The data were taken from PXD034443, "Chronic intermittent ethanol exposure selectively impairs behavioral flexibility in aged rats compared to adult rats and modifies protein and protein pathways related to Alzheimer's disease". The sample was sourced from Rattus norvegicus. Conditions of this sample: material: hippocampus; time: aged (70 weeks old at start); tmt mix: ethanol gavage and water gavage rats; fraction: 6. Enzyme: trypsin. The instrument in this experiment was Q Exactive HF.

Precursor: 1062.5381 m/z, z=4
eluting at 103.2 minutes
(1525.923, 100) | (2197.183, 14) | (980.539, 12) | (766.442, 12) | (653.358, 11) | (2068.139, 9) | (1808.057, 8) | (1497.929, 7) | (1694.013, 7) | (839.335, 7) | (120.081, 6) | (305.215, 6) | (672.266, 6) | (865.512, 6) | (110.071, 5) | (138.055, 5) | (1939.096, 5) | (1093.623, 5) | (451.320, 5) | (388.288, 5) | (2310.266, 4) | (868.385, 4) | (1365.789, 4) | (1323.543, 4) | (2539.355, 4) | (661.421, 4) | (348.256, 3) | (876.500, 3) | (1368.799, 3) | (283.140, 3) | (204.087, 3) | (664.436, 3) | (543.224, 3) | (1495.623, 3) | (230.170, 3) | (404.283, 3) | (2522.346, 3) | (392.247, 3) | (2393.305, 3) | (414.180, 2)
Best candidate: [TMTpro]-SFNIVDIK[TMTpro]PANMEELTEVITAAEFHPNSC[Carbamidomethyl]NTF
Assignment confidence: 99%
Share of listed intensity explained: 84% | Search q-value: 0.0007 | From protein: Serine/threonine-protein phosphatase 2A 55 kDa regulatory subunit B alpha isoform (Ppp2r2a, P36876) | Residues: 211-242
Fragment assignments: 839.34 (y7); 1323.54 (y11); 1495.62 (y13); 392.25 (b1); 653.36 (b3); 766.44 (b4); 865.51 (b5); 980.54 (b6); 1093.62 (b7); 1525.92 (b8); 1694.01 (b10); 1808.06 (b11); 1939.10 (b12); 2068.14 (b13); 2197.18 (b14); 2310.27 (b15); 2393.31 (b16-H2O); 2522.35 (b17-H2O); 1497.93 (a8); 283.14 (int(PAN)); 414.18 (int(EFH)); 543.22 (int(PANME)); 661.42 (int(DIK[TMTpro])); 672.27 (int(PANMEE)); 110.07 (imm(H)); 120.08 (imm(F)); 305.22 (intact tag)